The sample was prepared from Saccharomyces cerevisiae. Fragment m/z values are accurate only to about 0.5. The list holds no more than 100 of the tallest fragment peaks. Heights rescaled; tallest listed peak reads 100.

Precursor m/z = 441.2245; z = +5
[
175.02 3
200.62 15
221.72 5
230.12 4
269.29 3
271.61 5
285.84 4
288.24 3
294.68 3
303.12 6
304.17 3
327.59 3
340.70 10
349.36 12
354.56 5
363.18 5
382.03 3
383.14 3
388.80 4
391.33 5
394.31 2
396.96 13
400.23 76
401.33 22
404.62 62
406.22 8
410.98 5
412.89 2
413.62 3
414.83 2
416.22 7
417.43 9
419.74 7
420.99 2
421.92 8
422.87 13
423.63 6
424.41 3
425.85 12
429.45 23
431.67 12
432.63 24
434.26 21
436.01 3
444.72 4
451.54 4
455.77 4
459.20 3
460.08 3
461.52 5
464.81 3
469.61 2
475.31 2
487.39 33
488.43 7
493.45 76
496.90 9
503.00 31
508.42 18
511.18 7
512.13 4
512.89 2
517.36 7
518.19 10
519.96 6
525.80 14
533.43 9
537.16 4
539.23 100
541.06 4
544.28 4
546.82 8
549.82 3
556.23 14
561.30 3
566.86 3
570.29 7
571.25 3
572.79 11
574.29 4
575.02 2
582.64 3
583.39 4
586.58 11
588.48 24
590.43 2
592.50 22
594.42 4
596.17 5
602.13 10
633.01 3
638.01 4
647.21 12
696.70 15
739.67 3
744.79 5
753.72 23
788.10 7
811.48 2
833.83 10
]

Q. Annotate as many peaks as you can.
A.
mz,ion
400.23,y_3
349.36,y_5 2+
811.48,y_6
406.22,y_6 2+
493.45,y_12 3+
539.23,y_13 3+
572.79,y_14 3+
487.39,b_2
588.48,b_3
647.21,b_9 2+
696.70,b_10 2+
753.72,b_11 2+
503.00,b_11 3+
833.83,b_12 2+
556.23,b_12 3+
401.33,y_3 isotope
488.43,b_2 isotope

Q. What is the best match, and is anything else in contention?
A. [+229.1629]-WATHGRPEQVNC[+57.0215]HPQR (99%)

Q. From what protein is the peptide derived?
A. Glutamine--fructose-6-phosphate aminotransferase [isomerizing] (GFA1, P14742), residues 88 to 103.